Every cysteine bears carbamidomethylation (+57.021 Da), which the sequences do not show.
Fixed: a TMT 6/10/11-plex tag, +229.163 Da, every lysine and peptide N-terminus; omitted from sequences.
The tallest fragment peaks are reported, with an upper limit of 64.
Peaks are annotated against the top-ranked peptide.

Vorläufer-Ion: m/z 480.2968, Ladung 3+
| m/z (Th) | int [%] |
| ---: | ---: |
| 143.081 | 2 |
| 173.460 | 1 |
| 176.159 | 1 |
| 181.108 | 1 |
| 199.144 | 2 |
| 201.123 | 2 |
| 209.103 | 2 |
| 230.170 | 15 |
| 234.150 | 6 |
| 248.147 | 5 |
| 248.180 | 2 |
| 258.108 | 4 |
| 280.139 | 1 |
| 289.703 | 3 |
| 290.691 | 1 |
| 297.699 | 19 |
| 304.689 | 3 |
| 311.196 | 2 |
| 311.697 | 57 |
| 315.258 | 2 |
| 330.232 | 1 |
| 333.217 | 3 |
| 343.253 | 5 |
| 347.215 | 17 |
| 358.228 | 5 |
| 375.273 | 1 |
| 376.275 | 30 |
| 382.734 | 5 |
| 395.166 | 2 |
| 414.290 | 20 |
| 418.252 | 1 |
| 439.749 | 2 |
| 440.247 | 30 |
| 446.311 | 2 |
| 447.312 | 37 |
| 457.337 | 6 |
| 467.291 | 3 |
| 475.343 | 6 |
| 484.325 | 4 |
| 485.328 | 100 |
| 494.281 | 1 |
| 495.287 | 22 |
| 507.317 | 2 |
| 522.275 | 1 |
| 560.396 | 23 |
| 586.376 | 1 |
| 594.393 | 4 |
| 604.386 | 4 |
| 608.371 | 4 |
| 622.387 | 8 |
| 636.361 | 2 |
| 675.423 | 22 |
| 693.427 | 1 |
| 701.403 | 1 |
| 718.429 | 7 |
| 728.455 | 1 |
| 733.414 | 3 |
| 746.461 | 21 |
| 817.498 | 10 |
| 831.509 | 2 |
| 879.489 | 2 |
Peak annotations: 376.275 [y1 +K]; 447.312 [y2 +A]; 560.396 [y3 +L]; 675.423 [y4 +D]; 746.461 [y5 +A]; 817.498 [y6 +A]; 343.253 [b1 +I]; 414.290 [b2 +A]; 485.328 [b3 +A]; 622.387 [b4 +H]; 311.697 [b4++]; 693.427 [b5 +A]; 347.215 [b5++]; 382.734 [b6++ +A]; 879.489 [b7 +D]; 440.247 [b7++]; 728.455 [y5-H2O]; 315.258 [a1]; 457.337 [a3]; 594.393 [a4]; 143.081 [int(AA)]; 181.108 [int(AH-CO)]; 209.103 [int(AH)]; 258.108 [int(AAD)]; 280.139 [int(AAH)]; 395.166 [int(HAAD)]; 230.170 [whole tag]
Peptide candidates:
1) IAAHAADLAK: 99%
Modifications: only the fixed ones | Chemical formula: C59[13C]8H113N15[15N]2O17 | Theoretical neutral mass: 1437.8709 Da | Precursor error: -1.6 ppm | Matched intensity: 77% | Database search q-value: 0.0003 | Neutral mass: 1437.869 Da | Order not fixed by the main ion series: none

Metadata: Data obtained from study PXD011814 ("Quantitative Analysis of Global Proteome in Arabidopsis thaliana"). Organism: Arabidopsis thaliana. Conditions of this sample: material: seedling. Peptides were produced with trypsin as the protease. Fragmentation was carried out by HCD, with Q Exactive as the instrument.